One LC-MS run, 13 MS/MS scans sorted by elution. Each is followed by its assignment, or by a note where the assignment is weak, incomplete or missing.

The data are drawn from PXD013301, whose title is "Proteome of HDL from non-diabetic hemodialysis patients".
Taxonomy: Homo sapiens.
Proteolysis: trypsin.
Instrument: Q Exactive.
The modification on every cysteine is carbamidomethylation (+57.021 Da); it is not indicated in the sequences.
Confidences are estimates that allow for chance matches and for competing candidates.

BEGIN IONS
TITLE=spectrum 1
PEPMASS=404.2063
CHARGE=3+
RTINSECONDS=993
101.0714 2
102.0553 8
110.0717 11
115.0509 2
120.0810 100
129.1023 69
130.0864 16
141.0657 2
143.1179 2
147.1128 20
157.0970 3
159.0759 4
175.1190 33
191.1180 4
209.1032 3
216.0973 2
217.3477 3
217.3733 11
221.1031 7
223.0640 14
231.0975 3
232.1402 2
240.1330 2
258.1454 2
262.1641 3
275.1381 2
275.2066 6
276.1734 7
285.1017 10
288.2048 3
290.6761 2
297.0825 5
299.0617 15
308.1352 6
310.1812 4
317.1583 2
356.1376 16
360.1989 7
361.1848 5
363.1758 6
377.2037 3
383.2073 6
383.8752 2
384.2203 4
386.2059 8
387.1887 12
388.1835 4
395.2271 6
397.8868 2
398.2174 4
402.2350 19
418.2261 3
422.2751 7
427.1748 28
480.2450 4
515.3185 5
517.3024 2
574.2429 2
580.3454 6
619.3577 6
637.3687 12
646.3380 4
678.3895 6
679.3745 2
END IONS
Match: M[Oxidation]HAAFGGTFKK
Confidence in the match: confident
Lower-ranked matches: none close
Theoretical neutral mass: 1209.5965 Da
Annotated peaks:
120.0810 immonium F
129.1023 y1-H2O
427.1748 b4
147.1128 y1
356.1376 b3
130.0864 y1-NH3
637.3687 y6
110.0717 immonium H
285.1017 b2
422.2751 y3
221.1031 b2-CH4SO
580.3454 y5
275.2066 y2
619.3577 y6-H2O
363.1758 b4-CH4SO
159.0759 int GT
310.1812 y6-H2O++
209.1032 int HA
262.1641 y4++
290.6761 y5++
141.0657 int GT-H2O
574.2429 b5
115.0509 int GG
216.0973 int GGT

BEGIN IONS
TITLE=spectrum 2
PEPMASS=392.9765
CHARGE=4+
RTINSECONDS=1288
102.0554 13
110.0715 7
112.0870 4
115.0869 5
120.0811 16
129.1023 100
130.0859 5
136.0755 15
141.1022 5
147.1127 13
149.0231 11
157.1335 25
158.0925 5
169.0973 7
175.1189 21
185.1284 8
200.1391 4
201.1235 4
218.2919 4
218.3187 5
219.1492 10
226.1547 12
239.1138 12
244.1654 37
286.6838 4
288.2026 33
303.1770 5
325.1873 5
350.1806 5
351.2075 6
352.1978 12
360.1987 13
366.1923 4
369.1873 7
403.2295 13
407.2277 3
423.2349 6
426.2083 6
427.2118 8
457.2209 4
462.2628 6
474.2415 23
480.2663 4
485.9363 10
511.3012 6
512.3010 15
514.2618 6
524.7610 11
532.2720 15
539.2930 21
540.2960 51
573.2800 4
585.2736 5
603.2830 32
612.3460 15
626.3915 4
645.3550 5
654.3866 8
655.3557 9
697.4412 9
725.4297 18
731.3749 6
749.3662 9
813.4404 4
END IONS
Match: LAARLEALKENGGAR
Confidence in the match: confident
Lower-ranked matches: none close
Theoretical neutral mass: 1567.8794 Da
Annotated peaks:
603.2830 y6
157.1335 a2
474.2415 y5
175.1189 y1
725.4297 b7
102.0554 immonium E
360.1987 y4
485.9363 y14+++
185.1284 b2
654.3866 b6
462.2628 y13+++
731.3749 y7
514.2618 y10-NH3++
303.1770 y3
158.0925 y1-NH3
585.2736 y6-H2O
112.0870 immonium R-NH3
366.1923 y7++

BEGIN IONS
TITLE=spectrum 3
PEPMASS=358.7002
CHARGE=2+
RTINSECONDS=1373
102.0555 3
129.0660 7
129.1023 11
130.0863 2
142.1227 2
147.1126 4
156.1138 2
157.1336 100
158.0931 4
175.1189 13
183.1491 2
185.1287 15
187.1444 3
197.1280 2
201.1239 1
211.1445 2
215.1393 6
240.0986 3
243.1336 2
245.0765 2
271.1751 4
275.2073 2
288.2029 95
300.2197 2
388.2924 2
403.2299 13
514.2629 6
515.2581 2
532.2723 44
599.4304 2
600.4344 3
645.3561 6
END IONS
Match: not identified

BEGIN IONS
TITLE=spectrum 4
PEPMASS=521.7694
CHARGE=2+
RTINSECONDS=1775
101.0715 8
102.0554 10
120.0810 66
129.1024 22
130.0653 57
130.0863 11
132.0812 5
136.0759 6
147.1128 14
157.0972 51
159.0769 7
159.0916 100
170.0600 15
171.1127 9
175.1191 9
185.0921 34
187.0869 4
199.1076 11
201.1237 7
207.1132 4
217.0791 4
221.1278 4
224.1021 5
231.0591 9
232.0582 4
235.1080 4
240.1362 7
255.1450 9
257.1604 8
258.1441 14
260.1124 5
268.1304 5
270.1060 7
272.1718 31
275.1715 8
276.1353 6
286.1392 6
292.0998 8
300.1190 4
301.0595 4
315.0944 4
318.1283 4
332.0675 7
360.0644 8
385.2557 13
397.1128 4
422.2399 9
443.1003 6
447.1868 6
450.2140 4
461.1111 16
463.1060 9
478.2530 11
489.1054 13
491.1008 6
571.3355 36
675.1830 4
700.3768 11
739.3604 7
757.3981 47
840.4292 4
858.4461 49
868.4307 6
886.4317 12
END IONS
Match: SPTGEWLPR
Confidence in the match: confident
Lower-ranked matches: none close
Theoretical neutral mass: 1041.5243 Da
Annotated peaks:
159.0916 immonium W
157.0972 a2
858.4461 y7
757.3981 y6
571.3355 y4
185.0921 b2
272.1718 y2
258.1441 a3
385.2557 y3
199.1076 int PT
700.3768 y5
478.2530 y8++
102.0554 immonium E
255.1450 y2-NH3
175.1191 y1
171.1127 int PT-CO
159.0769 int TG
286.1392 b3
268.1304 b3-H2O
840.4292 y7-H2O

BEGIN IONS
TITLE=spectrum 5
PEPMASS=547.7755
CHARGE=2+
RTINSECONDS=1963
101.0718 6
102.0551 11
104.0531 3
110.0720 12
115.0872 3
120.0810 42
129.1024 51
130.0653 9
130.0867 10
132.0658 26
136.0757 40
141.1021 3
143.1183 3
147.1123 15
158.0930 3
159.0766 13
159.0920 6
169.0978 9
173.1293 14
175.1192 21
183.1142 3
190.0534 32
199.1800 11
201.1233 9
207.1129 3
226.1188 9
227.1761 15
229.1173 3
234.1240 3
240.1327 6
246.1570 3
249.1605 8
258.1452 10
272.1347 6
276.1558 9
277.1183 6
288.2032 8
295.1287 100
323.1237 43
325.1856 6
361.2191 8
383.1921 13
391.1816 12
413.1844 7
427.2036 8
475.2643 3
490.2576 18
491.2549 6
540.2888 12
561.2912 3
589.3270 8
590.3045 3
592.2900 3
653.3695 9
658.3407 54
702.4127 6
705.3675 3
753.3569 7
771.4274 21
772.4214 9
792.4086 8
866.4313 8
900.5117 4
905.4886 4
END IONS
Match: [Acetyl]-M[Oxidation]ISLTDTQK
Confidence in the match: probable
Lower-ranked matches: none close
Theoretical neutral mass: 1093.5325 Da
Annotated peaks:
129.1024 y1-H2O
190.0534 b1
147.1123 y1
130.0867 y1-NH3
258.1452 y2-NH3
792.4086 y7
101.0718 immonium Q
905.4886 y8
104.0531 immonium M
592.2900 y5
705.3675 y6

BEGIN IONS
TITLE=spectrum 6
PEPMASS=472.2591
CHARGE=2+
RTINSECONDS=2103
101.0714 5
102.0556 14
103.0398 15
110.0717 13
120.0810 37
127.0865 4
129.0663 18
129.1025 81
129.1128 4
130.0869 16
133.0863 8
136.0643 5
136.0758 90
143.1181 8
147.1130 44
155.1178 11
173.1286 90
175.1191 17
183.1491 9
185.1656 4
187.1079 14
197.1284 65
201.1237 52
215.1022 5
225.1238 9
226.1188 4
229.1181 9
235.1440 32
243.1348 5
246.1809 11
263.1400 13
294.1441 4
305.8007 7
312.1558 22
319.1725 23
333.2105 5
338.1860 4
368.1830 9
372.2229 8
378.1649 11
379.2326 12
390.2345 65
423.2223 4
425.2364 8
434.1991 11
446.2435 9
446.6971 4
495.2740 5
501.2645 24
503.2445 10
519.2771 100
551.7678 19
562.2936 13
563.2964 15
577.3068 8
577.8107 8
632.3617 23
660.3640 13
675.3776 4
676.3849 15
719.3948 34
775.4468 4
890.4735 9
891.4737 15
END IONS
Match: [Gln->pyro-Glu]-QISLEGSVK
Confidence in the match: confident
Lower-ranked matches: none close
Theoretical neutral mass: 942.5022 Da
Annotated peaks:
519.2771 y5
129.1025 y1-H2O
197.1284 a2
390.2345 y4
147.1130 y1
719.3948 y7
501.2645 y5-H2O
632.3617 y6
312.1558 b3
130.0869 y1-NH3
102.0556 immonium E
187.1079 y4-NH3++
246.1809 y2
225.1238 b2
425.2364 b4
372.2229 y4-H2O
101.0714 immonium Q
333.2105 y3
294.1441 b3-H2O

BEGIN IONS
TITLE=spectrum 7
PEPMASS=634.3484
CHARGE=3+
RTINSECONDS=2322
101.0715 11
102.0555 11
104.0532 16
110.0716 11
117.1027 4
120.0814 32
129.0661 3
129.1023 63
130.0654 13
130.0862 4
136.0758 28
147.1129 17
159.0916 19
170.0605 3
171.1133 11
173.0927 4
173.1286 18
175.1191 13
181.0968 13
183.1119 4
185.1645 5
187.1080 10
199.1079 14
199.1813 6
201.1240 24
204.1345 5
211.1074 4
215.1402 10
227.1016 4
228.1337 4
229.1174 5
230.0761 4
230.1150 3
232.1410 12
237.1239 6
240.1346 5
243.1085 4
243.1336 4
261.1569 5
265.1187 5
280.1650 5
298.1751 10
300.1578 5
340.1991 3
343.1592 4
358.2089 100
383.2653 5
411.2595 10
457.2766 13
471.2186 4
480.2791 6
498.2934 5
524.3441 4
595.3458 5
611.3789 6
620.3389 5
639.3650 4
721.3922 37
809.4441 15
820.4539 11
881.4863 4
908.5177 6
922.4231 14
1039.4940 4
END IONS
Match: LSPTVILDNQVTYVPGGK
Confidence in the match: confident
Lower-ranked matches: none close
Theoretical neutral mass: 1900.0306 Da
Annotated peaks:
358.2089 y4
129.1023 y1-H2O
721.3922 y7
136.0758 immonium Y
201.1240 b2
173.1286 a2
147.1129 y1
199.1079 int PT
181.0968 int PT-H2O
457.2766 y5
171.1133 int PT-CO
101.0715 immonium Q
820.4539 y8
187.1080 y2-NH3
411.2595 int PTVI
298.1751 b3
480.2791 b5-H2O
611.3789 b6
237.1239 int TY-CO
204.1345 y2
261.1569 y3
620.3389 y6
280.1650 b3-H2O
265.1187 int TY
498.2934 b5
229.1174 int LD
471.2186 int LDNQ
230.0761 int DN
524.3441 int PTVIL
343.1592 int LDN
228.1337 int QV
130.0862 y1-NH3
243.1085 int NQ
183.1119 b2-H2O
340.1991 y4-H2O

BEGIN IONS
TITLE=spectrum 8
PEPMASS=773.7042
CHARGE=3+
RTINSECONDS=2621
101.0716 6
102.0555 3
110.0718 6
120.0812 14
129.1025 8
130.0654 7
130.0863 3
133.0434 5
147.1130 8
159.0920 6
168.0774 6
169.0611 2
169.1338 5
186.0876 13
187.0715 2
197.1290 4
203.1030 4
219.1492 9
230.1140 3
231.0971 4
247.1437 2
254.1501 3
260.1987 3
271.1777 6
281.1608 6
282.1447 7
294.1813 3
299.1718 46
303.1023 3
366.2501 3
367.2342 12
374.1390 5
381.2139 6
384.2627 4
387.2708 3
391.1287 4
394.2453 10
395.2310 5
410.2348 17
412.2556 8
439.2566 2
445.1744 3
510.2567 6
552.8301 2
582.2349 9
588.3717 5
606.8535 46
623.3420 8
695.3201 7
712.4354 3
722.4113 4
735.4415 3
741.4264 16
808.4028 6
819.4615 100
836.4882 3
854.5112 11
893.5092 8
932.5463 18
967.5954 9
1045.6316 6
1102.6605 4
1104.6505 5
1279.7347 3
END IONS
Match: TECYITGWGETQGTFGTGLLK
Confidence in the match: probable
Lower-ranked matches: none close
Theoretical neutral mass: 2318.0889 Da
Annotated peaks:
819.4615 y8-NH3
410.2348 y8-NH3++
120.0812 immonium F
147.1130 y1
893.5092 y9
129.1025 y1-H2O
101.0716 immonium Q
159.0920 immonium W
588.3717 y6
133.0434 immonium C(cam)
231.0971 b2
391.1287 b3
203.1030 a2
130.0863 y1-NH3
735.4415 y7
102.0555 immonium E
260.1987 y2
836.4882 y8

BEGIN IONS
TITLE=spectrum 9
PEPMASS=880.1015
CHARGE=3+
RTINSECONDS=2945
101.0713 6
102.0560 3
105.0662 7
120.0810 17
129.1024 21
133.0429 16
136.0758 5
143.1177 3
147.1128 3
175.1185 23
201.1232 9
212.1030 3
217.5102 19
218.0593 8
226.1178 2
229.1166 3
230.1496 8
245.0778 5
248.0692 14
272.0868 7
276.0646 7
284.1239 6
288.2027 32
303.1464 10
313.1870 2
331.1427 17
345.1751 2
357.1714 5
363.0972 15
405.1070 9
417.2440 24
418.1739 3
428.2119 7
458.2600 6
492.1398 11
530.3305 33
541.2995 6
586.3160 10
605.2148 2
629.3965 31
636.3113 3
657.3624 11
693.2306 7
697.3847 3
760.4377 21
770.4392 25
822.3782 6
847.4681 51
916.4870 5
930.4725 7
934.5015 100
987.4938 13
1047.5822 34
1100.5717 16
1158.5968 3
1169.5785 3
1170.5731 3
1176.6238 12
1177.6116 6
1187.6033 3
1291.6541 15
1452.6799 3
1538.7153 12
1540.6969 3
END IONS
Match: TKDLQAICGISCDELSSMVLELR
Confidence in the match: confident
Lower-ranked matches: none close
Theoretical neutral mass: 2637.2812 Da
Annotated peaks:
934.5015 y8
847.4681 y7
1047.5822 y9
530.3305 y4
288.2027 y2
629.3965 y5
770.4392 b7
417.2440 y3
175.1185 y1
760.4377 y6
331.1427 int ICG
133.0429 immonium C(cam)
1100.5717 b10
1291.6541 y11
363.0972 int SCD
248.0692 int SC
987.4938 b9
1538.7153 y13
1176.6238 y10
492.1398 int SCDE
586.3160 b5
201.1232 int IS
405.1070 int CDE
230.1496 b2
218.0593 int CG
276.0646 int CD
428.2119 int DLQA
930.4725 b8
101.0713 immonium Q
458.2600 b4
245.0778 int DE
916.4870 y8-H2O
229.1166 int DL
1170.5731 b11-NH3
418.1739 int CGIS
1187.6033 b11
102.0560 immonium E
313.1870 int LQA
345.1751 b3

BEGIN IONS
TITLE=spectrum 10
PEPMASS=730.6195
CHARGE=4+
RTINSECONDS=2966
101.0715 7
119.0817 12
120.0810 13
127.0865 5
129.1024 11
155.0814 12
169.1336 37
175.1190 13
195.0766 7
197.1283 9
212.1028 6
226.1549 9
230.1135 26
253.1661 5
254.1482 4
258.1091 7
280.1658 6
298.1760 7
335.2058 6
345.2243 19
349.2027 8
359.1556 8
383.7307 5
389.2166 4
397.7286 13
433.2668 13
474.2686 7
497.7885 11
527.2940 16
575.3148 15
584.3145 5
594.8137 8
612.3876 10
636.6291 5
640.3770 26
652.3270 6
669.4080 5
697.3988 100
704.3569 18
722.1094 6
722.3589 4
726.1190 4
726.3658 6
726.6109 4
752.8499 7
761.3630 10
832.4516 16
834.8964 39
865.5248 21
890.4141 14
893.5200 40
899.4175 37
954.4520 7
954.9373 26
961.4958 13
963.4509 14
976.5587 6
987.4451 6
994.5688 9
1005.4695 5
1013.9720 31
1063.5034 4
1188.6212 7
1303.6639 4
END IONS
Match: no peptide assigned

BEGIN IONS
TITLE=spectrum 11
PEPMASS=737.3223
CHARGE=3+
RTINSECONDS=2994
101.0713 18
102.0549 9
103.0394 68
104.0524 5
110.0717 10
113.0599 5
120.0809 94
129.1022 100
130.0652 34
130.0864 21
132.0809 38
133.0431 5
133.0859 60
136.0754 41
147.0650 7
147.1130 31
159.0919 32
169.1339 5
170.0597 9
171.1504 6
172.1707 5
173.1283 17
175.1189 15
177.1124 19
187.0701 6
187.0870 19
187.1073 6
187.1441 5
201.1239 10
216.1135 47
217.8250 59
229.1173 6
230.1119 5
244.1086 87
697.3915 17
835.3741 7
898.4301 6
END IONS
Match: unknown

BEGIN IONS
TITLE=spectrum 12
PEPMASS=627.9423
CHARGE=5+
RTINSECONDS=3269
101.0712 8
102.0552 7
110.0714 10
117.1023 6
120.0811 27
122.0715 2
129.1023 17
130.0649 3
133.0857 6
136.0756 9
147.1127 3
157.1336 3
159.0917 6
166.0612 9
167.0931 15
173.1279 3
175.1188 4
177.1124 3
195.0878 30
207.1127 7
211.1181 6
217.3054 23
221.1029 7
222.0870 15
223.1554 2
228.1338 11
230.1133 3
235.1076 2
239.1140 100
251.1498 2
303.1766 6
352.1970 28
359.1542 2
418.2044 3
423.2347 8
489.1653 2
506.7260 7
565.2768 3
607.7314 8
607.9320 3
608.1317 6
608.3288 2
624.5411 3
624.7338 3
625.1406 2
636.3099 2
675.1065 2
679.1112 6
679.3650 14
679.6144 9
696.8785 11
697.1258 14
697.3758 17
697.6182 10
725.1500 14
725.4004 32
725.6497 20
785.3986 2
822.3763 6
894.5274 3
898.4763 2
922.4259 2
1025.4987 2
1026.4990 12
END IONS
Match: no reliable match

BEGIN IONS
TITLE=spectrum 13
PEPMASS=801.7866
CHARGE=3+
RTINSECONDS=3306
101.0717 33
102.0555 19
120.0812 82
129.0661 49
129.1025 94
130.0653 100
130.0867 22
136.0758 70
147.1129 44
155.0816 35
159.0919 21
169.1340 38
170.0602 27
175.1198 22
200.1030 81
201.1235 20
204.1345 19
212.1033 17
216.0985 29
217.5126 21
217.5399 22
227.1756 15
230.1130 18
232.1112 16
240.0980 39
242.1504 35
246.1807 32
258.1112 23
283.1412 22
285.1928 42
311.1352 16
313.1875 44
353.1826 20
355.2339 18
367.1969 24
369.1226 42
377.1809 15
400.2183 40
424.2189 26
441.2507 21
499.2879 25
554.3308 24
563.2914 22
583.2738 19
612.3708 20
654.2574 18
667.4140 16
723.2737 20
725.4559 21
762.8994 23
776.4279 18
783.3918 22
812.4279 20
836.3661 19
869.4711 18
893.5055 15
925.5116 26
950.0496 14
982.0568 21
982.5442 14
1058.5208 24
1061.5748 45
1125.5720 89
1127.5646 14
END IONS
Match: AGALQLLLVGDKVPHDLDM[Oxidation]LLR
Confidence in the match: confident
Lower-ranked matches: none close
Theoretical neutral mass: 2402.3356 Da
Annotated peaks:
1125.5720 y9
200.1030 b3
129.0661 b2
1061.5748 y9-CH4SO
313.1875 b4
285.1928 a4
400.2183 int VGDK
242.1504 int GAL
101.0717 a2
925.5116 y16++
424.2189 b5-NH3
554.3308 b6
762.8994 y13++
563.2914 y9++
175.1198 y1
441.2507 b5
982.0568 y17++
812.4279 y14++
776.4279 y6
355.2339 int LQL
667.4140 b7